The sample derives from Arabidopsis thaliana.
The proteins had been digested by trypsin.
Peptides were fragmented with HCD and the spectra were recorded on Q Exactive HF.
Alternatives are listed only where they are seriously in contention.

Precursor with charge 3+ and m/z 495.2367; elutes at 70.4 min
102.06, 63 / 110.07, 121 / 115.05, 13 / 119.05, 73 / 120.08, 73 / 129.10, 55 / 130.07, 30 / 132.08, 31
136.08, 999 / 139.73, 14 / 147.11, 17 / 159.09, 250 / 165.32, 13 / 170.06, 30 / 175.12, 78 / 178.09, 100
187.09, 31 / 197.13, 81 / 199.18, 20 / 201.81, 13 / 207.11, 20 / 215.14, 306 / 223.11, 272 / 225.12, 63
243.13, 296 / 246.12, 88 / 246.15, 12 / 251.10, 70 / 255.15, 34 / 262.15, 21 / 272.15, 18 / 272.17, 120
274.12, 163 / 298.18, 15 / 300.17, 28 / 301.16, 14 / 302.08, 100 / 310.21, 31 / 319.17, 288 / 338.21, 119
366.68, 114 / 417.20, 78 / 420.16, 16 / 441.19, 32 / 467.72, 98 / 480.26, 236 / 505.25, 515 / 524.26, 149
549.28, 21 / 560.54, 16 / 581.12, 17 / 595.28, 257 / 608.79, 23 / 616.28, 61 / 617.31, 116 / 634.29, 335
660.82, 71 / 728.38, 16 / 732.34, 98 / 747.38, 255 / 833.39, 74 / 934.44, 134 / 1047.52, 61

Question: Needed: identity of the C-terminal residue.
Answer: Arginine [R].

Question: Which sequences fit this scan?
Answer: YSWLTTHN[Deamidated]SFAR
Confidence: 99%

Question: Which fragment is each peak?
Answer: 110.07 (imm. H), 120.08 (imm. F), 136.08 (imm. Y), 159.09 (imm. W), 175.12 (y1), 197.13 (LT-H2O internal), 215.14 (LT internal), 223.11 (a2), 246.12 (SW-CO internal), 251.10 (b2), 272.17 (WL-CO internal), 274.12 (SW internal), 300.17 (WL internal), 366.68 (y6++), 417.20 (y7++), 467.72 (y8++), 480.26 (y4), 524.26 (y9++), 595.28 (y5), 608.79 (y10-NH3++), 617.31 (y10++), 660.82 (y11++), 732.34 (y6), 833.39 (y7), 934.44 (y8), 1047.52 (y9)

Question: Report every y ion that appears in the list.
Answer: y1, y4, y5, y6, y7, y8, y9, y10 and y11.

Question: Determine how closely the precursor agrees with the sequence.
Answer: We calculate m/z 495.2370, so the error is -0.6 ppm.

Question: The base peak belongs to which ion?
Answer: m/z 136.08 = imm. Y; the immonium ion of tyrosine.

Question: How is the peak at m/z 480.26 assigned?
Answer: For m/z 480.26, the assignment is y4: the last 4 residues (SFAR), charge 1+.